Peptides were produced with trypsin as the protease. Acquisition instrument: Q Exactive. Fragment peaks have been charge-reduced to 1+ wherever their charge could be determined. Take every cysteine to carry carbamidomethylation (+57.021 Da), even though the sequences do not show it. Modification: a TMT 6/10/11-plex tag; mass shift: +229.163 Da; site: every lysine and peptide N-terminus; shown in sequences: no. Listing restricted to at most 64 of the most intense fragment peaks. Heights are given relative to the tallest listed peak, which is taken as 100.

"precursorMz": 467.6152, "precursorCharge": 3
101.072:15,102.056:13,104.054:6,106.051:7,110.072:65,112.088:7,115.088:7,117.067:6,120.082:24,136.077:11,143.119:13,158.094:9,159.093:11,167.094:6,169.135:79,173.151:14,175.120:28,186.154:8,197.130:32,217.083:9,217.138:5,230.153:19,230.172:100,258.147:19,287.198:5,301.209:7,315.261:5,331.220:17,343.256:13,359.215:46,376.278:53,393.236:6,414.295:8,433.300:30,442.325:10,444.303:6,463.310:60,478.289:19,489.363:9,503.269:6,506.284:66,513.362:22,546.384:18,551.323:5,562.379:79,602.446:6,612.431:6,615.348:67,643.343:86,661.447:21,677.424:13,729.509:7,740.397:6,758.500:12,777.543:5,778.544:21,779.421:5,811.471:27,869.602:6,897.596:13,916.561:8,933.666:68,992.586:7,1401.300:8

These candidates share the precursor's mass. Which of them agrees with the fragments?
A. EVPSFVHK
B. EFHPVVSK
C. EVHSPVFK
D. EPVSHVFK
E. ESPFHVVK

The peptide is EFHPVVSK (B).

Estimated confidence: near certain, 99%
Assignments:
376.278  y1 +K
463.310  y2 +S
562.379  y3 +V
661.447  y4 +V
758.500  y5 +P
359.215  b1 +E
506.284  b2 +F
643.343  b3 +H
740.397  b4 +P
331.220  a1
478.289  a2
615.348  a3
169.135  int PV-CO
197.130  int PV
102.056  Imm-E
110.072  Imm-H
120.082  Imm-F
230.172  intact tag